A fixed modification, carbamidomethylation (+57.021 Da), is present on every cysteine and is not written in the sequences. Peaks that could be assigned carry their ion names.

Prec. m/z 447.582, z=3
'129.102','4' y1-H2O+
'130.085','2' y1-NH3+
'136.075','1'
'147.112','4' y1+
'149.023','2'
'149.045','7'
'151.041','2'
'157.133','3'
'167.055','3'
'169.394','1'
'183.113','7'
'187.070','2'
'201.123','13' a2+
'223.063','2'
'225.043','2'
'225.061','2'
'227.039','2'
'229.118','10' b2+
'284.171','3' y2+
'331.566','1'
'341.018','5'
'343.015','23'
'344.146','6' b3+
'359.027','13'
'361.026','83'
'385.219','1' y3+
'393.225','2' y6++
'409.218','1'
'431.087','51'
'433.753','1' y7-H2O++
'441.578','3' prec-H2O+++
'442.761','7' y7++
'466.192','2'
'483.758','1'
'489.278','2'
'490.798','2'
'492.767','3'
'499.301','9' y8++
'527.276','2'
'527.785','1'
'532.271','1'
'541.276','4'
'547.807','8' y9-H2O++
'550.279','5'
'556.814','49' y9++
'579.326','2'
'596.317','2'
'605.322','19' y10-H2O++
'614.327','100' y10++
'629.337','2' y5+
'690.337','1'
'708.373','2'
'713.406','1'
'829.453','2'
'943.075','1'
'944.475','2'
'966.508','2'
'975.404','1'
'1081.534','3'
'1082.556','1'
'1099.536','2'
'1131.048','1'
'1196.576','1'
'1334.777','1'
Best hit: LDDLVRPFTHK - near certain, 99%
Mods: none
Chemical formula: C61H97N17O17
Calculated mass: 1339.7248 Da
Intensity explained: 48%
Bonds covered: 9 of 10
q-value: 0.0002
Protein: U2 snRNP component prp10 (prp10, Q10178)
Location: 464-474
Protein's organism: Schizosaccharomyces pombe
Observed mass: 1339.724 Da
Order not fixed by the main ion series: P7-F8

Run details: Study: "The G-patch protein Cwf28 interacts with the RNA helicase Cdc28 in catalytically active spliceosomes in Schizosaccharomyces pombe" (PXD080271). Source species: Schizosaccharomyces pombe. Sample details: strain: h- cwf28-TAP::KanMX4; genotype: Cwf28 C-terminally TAP-tagged; material: tandem affinity purification eluate from cells; treatment: bait: Cwf28-TAP; medium: YE + 5S, 32 °C; extract: tandem affinity purification, tryptic digest. The proteins were cleaved with trypsin. Fragmentation: HCD; instrument: LTQ Orbitrap Elite.